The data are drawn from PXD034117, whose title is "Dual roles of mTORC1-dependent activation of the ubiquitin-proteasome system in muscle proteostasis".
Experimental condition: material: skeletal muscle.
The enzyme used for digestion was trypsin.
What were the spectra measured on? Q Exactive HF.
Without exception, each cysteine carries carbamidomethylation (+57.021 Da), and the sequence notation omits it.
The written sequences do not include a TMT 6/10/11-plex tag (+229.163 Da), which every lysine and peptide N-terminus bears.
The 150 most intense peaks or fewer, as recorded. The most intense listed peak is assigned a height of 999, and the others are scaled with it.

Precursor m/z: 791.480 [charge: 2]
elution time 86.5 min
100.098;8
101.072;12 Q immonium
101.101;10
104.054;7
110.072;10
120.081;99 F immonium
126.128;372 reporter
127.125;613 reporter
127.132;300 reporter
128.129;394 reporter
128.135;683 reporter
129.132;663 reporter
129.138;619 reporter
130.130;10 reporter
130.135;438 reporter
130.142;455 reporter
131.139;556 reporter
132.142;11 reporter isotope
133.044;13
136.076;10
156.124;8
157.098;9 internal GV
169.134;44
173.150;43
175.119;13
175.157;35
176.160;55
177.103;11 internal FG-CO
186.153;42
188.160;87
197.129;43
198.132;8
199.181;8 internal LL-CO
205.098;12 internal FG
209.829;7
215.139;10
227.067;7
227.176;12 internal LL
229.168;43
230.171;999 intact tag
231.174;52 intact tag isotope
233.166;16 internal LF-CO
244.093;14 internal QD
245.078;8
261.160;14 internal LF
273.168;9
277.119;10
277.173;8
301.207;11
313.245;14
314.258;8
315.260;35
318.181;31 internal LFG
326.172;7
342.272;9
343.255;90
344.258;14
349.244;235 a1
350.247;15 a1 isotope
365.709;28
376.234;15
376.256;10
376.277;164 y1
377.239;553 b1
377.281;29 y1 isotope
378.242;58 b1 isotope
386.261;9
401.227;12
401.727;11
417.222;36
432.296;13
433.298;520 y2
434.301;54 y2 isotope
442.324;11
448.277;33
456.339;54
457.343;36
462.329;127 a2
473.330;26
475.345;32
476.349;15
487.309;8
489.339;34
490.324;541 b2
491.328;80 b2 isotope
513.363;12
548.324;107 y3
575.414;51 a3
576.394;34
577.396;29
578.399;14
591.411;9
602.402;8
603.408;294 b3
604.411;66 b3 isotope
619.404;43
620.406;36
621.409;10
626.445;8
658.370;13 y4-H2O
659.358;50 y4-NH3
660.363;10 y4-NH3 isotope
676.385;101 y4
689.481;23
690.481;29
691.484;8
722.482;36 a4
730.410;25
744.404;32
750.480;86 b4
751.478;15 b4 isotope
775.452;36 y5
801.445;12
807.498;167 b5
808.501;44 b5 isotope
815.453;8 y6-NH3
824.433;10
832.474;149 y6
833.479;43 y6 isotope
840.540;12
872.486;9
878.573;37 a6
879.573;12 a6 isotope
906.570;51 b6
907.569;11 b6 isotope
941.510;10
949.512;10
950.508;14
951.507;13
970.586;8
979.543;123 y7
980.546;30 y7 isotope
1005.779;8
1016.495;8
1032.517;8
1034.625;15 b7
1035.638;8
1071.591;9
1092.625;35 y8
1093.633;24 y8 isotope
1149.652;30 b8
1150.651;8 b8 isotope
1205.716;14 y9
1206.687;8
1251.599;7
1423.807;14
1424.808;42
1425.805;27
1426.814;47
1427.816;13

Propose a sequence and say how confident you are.
FLLFGVQDGK
Assignment confidence: near certain

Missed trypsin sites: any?
None present.